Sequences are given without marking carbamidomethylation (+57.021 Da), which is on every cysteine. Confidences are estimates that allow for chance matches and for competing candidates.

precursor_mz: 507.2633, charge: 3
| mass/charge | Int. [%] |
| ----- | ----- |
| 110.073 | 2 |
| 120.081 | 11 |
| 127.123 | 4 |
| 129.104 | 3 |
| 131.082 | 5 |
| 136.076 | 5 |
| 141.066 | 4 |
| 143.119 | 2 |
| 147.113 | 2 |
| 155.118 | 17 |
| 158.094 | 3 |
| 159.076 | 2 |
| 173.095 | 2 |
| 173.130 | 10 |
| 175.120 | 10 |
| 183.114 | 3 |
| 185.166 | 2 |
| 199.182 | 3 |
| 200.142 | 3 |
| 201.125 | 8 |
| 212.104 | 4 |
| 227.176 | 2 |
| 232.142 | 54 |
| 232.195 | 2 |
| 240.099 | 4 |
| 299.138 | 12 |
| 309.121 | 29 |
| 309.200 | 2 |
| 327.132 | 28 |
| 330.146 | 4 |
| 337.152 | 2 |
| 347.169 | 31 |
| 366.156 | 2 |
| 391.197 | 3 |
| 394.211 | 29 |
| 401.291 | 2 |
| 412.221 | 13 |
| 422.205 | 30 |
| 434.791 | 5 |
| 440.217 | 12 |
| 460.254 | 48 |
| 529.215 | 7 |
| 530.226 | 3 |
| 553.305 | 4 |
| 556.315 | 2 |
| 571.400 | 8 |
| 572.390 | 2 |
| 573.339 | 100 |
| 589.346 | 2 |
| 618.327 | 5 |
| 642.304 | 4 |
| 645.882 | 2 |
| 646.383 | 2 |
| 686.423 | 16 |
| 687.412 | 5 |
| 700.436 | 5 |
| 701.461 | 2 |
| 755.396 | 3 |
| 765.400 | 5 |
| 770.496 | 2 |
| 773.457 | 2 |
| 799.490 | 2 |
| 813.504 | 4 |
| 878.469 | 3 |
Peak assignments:
110.07	imm(H)
120.08	imm(F)
136.08	imm(Y)
158.09	y1-NH3
175.12	y1
366.16	b4
391.20	y3
529.22	b5
618.33	y5
642.30	b6
755.40	b7
765.40	y6
878.47	y7
Possible identities: {"HGGNYLLFNLSER": "90%"}
Chemical formula: C68H102N20O20
Intensity explained: 10%
Bond coverage: 7 of 12
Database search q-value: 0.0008
Neutral mass: 1518.768 Da

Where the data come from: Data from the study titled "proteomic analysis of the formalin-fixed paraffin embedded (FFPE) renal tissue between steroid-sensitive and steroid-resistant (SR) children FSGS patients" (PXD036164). The sample is from Homo sapiens. Conditions of this sample: material: kidney biopsy, formalin-fixed paraffin-embedded; clinical group: focal segmental glomerulosclerosis (children). The protein sample was treated with trypsin for digestion. The measurements used Q Exactive HF as the mass spectrometer and HCD for fragmentation.